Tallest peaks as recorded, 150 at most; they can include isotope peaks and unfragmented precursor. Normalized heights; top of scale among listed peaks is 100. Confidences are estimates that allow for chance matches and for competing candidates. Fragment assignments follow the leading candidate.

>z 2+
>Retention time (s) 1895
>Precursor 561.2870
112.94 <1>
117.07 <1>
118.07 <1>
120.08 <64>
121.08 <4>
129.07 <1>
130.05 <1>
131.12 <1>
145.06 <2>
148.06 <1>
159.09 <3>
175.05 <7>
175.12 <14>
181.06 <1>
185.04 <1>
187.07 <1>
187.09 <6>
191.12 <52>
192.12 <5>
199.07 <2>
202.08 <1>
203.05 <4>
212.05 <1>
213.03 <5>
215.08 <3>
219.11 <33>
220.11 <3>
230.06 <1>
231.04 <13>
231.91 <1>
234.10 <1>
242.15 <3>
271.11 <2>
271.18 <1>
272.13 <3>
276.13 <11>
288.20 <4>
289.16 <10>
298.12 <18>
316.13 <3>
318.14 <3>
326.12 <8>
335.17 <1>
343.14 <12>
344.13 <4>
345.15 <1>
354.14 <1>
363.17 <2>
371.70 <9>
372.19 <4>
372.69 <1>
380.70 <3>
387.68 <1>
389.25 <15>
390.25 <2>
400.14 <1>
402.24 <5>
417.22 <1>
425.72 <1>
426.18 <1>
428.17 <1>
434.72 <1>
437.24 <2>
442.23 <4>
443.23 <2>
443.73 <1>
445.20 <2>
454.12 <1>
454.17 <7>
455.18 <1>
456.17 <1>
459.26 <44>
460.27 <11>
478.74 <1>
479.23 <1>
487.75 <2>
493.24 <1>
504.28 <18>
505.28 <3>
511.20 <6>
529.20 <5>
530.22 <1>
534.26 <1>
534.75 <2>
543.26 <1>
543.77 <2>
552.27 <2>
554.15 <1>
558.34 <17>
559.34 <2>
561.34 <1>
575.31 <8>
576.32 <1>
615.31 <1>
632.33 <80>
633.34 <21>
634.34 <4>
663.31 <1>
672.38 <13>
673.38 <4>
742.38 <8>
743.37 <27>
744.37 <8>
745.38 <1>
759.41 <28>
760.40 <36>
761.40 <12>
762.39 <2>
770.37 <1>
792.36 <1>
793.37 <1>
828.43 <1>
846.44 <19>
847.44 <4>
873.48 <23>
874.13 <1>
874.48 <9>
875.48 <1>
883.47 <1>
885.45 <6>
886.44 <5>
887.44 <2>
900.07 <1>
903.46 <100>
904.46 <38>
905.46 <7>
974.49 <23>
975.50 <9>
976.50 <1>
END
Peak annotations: 175.12: y1; 289.16: y2; 402.24: y3; 459.26: y4; 558.34: y5; 672.38: y6; 759.41: y7; 846.44: y8; 903.46: y9; 974.49: y10; 487.75: y10++; 219.11: b2; 276.13: b3; 663.31: b7; 272.13: y2-NH3; 442.23: y4-NH3; 742.38: y7-NH3; 371.70: y7-NH3++; 828.43: y8-H2O; 885.45: y9-H2O; 443.23: y9-H2O++; 345.15: b4-H2O; 191.12: a2; 117.07: GS-CO internal; 129.07: AG internal; 145.06: GS internal; 202.08: SN internal; 120.08: imm(F); 121.08: imm(F) M+1; 192.12: a2 M+1; 220.11: b2 M+1; 443.73: y9-H2O++ M+1; 460.27: y4 M+1; 559.34: y5 M+1; 673.38: y6 M+1; 847.44: y8 M+1; 904.46: y9 M+1; 905.46: y9 M+2; 975.50: y10 M+1; 976.50: y10 M+2
Best hit: FAGSSNVGINR
Est. probability: 99%
Alternatives: -
Elemental formula: C47H76N16O16 | Precursor mass error: -2.7 ppm | Intensity explained: 55% | Residues the ladder does not order: none

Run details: Sample: Homo sapiens. The fragments were produced by HCD.